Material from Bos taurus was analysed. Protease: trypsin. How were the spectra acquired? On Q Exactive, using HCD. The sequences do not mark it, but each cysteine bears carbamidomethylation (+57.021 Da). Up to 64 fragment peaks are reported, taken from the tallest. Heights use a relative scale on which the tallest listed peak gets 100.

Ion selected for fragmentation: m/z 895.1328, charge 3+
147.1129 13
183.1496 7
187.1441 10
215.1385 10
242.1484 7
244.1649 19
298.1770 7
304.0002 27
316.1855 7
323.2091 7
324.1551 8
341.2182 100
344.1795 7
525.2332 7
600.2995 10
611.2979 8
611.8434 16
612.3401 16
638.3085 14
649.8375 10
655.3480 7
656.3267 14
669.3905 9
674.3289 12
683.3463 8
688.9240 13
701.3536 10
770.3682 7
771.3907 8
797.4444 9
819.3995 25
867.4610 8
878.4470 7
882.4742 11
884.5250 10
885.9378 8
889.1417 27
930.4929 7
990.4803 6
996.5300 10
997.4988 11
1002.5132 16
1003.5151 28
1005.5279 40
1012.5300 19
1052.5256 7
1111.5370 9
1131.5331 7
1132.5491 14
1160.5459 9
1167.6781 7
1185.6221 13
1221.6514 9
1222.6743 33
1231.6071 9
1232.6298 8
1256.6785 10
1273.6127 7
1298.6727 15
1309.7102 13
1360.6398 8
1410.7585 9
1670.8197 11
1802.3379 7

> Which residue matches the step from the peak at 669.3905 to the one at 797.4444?
Between the peaks lies a gap of 128.0539, matching glutamine (Q), for which the residue mass is 128.0586.

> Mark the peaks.
  341.2182 y3
  1005.5279 y18++
  1222.6743 y11
  889.1417 precursor-H2O+++
  244.1649 y2
  1012.5300 y9
  612.3401 y11++ isotope
  611.8434 y11++
  656.3267 b7-H2O
  1132.5491 a11
  1309.7102 y12
  147.1129 y1
  674.3289 b7
  997.4988 b10
  600.2995 int. PPEYL
  187.1441 int. LT-CO
  701.3536 int. PPEYLT
  996.5300 y18-H2O++
  215.1385 int. LT
  669.3905 y6
  797.4444 y7
  1160.5459 b11
  1410.7585 y13
  771.3907 b8
  324.1551 int. PPE
  242.1484 int. QL
  344.1795 int. TEL
  655.3480 y12++
  323.2091 y3-H2O
  298.1770 int. SPL
  1273.6127 b12

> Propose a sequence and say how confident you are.
AASTTELPPEYLTSPLSQQSQLPPK (99%)